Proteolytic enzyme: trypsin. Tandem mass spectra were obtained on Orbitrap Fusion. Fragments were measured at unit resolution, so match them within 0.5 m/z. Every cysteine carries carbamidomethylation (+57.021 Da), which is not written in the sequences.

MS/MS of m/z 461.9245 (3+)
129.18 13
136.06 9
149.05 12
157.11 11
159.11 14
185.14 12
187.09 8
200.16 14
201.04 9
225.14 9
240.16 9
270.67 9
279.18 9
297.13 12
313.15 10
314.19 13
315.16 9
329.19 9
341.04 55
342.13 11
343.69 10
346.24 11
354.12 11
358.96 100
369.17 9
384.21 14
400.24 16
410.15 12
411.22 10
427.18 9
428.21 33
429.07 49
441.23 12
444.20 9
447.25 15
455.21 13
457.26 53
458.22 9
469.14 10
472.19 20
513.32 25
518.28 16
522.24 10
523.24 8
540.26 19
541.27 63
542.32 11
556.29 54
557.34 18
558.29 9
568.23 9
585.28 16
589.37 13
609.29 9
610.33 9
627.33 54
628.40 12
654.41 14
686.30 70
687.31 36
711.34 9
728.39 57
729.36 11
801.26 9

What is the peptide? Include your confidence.
1. SAAQNIIPAATGAAK, secure, 99%

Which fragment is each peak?
159.11 = b2+, 200.16 = y2-H2O+, 329.19 = y4-NH3+, 343.69 = y8++, 346.24 = y4+, 400.24 = y9++, 444.20 = a5+, 447.25 = y5+, 455.21 = b5-NH3+, 457.26 = y10++, 472.19 = b5+, 518.28 = y6+, 568.23 = b6-NH3+, 585.28 = b6+, 589.37 = y7+, 686.30 = y8+, 687.31 = y8+ iso1

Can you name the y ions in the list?
y4, y5, y6, y7, y8, y9 and y10.

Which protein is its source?
Glyceraldehyde-3-phosphate dehydrogenase (Tery_2881, Q110M1), residues 204 to 218.

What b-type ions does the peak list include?
b2, b5 and b6.

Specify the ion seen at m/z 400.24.
At m/z 400.24 the ion is y9++, which denotes the last 9 residues (IPAATGAAK), charge 2+.